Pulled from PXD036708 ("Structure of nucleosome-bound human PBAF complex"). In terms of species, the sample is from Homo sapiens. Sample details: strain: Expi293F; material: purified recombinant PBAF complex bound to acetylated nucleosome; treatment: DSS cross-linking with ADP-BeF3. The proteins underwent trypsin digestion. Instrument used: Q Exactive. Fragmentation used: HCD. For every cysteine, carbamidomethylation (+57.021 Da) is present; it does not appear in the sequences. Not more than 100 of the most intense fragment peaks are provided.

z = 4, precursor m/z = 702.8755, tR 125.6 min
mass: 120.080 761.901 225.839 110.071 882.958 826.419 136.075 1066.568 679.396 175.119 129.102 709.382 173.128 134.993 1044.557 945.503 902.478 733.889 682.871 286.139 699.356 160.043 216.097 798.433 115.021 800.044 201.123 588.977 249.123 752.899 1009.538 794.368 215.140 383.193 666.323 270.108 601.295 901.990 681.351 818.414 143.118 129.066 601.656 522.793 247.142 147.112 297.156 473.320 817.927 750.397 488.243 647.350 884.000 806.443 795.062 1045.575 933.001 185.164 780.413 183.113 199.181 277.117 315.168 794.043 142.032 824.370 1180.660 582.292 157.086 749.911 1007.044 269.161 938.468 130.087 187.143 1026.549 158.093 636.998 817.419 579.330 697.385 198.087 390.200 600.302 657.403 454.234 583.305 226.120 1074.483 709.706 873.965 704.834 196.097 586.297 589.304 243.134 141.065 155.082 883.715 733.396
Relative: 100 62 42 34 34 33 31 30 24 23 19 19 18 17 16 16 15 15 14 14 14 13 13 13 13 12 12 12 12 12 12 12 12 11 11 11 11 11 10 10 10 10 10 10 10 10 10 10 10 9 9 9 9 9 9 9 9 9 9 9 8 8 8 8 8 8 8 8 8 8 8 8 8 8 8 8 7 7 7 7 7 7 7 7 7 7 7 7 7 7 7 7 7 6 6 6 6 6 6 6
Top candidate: AGSVVADVVFVIEGTANLGPYFEGLRK
Confidence: 0.99
Elemental formula: C129H202N32O38 | Explained intensity: 50% | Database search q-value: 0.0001 | Source protein: Mediator of RNA polymerase II transcription subunit 25 (MED25, Q71SY5) | Location: 11-37 | Organism: Homo sapiens | Precursor neutral mass: 2807.473 Da | Order not shown by the fragments: A1-G2, V5-D7, N17-L18, P20-E23, G24-R26
Ion assignments:
* 120.080 = F immonium
* 761.901 = y14^2
* 882.958 = y16^2
* 826.419 = y15^2
* 136.075 = Y immonium
* 1066.568 = y9
* 129.102 = y1-18
* 1044.557 = b11
* 945.503 = b10
* 682.871 = y12^2
* 286.139 = VAD internal
* 699.356 = b8
* 216.097 = b3
* 798.433 = b9
* 588.977 = y16^3
* 249.123 = FE-28 internal
* 752.899 = y14-18^2
* 1009.538 = y8
* 215.140 = IE-28 internal
* 681.351 = b8-18
* 129.066 = b2
* 247.142 = VF internal
* 147.112 = y1
* 297.156 = b4-18
* 473.320 = y4
* 817.927 = y15-17^2
* 647.350 = y11^2
* 780.413 = b9-18
* 277.117 = FE internal
* 315.168 = b4
* 582.292 = b7-18
* 130.087 = y1-17
* 1026.549 = b11-18
* 817.419 = y15-18^2
* 198.087 = b3-18
* 600.302 = b7
* 873.965 = y16-18^2
* 243.134 = IE internal
* 155.082 = GP internal
* 733.396 = y13^2